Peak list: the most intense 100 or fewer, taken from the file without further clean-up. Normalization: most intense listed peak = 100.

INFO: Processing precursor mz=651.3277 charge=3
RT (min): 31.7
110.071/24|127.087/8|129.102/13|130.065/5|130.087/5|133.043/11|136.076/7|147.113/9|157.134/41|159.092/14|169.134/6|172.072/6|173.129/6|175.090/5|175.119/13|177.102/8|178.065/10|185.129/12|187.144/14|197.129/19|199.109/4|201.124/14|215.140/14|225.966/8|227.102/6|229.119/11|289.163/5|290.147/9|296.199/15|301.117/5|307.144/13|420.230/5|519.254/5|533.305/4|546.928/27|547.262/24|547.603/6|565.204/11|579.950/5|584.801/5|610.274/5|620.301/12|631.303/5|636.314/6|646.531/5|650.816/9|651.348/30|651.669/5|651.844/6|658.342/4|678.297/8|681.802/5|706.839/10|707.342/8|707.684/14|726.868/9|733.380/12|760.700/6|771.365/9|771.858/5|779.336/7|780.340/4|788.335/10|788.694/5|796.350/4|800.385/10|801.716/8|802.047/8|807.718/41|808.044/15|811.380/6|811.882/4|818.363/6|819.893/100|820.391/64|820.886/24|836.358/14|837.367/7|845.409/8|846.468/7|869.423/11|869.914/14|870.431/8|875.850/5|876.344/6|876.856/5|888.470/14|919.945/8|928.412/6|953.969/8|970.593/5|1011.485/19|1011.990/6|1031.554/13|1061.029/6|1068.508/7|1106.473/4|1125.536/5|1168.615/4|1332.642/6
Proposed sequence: LTVPESEKENYELLC[Carbamidomethyl]K, near certain
Modified residues: carbamidomethylation on C15 | Formula: C85H138N20O30S | Calculated monoisotopic mass: 1950.9608 Da | Explained intensity: 39% | Backbone bonds with an ion: 9 of 15 | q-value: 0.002 | Residues whose order the peaks leave open: S6-K8, E9-L13
Labelled peaks: y1 = 147.113, y2 = 307.144, y3 = 420.230, y8 = 1068.508, y11^2 = 706.839, y12^2 = 771.365, y13^2 = 819.893, y13^3 = 546.928, y14^2 = 869.423, y14^3 = 579.950, y15^2 = 919.945, b2 = 215.140, y1-H2O = 129.102, y1-NH3 = 130.087, y13-NH3^2 = 811.380, b2-H2O = 197.129, b3-H2O = 296.199, a2 = 187.144, immonium C(cam) = 133.043, immonium Y = 136.076, y13^3 13C = 547.262, y11^2 13C = 707.342, y13-NH3^2 13C = 811.882, y13^2 13C = 820.391, y13^2 13C2 = 820.886

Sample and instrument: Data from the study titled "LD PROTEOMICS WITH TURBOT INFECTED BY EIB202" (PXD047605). Sample from Scophthalmus maximus. Experimental condition: material: liver lipid droplets; time: 48 hours post-injection; treatment: PBS injection (control). The digest was prepared with trypsin. The measurements used Q Exactive HF as the mass spectrometer and HCD for fragmentation.